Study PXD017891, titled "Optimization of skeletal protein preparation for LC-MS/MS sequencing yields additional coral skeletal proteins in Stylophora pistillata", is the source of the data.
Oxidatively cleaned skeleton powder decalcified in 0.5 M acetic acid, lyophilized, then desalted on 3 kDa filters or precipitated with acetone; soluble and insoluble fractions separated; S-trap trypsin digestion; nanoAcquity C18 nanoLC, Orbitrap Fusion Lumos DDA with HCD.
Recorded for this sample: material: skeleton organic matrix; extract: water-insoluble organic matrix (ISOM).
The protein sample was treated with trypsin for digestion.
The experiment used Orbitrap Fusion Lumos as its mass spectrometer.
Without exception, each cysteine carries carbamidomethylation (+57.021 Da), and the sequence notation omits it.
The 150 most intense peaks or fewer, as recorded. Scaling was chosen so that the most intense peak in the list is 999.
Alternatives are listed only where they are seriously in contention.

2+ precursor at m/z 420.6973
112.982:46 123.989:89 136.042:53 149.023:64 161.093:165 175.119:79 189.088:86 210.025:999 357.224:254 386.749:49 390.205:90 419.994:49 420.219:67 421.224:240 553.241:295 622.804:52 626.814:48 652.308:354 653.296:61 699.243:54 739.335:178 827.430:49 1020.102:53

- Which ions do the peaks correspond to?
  [(652.308, "y5"), (553.241, "y4"), (739.335, "y6"), (161.093, "a2"), (390.205, "y3"), (189.088, "b2"), (175.119, "y1")]

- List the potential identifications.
  TSVM(+31.99)SQR
Posterior probability: 90%

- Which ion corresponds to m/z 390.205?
  m/z 390.205 is labelled y3, which refers to the last 3 residues (SQR), charge 1+.

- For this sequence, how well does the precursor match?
  The calculated value is m/z 420.6976, and the resulting error is -0.8 ppm.

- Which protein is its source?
  Uncharacterized protein (AWC38_SpisGene13927, A0A2B4RVF2), residues 146 to 152.